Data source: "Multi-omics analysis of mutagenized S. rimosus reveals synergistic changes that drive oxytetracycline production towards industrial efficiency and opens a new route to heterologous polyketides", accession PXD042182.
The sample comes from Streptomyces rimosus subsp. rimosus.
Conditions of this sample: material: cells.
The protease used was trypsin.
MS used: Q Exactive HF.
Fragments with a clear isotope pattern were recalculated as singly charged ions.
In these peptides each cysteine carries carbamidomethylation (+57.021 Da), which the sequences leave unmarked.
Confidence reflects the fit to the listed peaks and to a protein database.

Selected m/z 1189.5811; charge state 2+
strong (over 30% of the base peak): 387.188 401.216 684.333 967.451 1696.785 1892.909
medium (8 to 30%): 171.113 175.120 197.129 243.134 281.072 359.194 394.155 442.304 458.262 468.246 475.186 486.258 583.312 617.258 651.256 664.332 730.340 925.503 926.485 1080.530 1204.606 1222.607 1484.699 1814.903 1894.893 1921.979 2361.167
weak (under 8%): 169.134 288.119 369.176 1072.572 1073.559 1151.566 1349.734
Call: VATDVPVPDFDAALPGEPADPER (near certain, 99%)
Molecular formula: C105H160N26O37; Calculated mass: 2377.1438 Da; Mass error: +1.6 ppm; Share of listed intensity explained: 75%; Cleavages seen: 13 of 22; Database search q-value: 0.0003; Measured neutral mass: 2377.148 Da; Order not shown by the fragments: V1-A2, T3-D4, P8-D9, F10-D11, P15-E17, P18-D20, P21-E22
Peak assignments: 169.134 [internal-VP-CO]; 171.113 [b2+]; 175.120 [y1+]; 197.129 [internal-VP]; 288.119 [internal-ATD]; 359.194 [a4+]; 369.176 [b4-H2O+]; 387.188 [b4+]; 401.216 [y3+]; 458.262 [a5+]; 468.246 [b5-H2O+]; 475.186 [internal-PDFD]; 486.258 [b5+]; 583.312 [b6+]; 617.258 [internal-PDFDAA]; 684.333 [y6+]; 967.451 [y9+]; 1080.530 [y10+]; 1151.566 [y11+]; 1204.606 [y12-H2O+]; 1222.607 [y12+]; 1484.699 [y14+]; 1696.785 [y16+]; 1892.909 [y18+]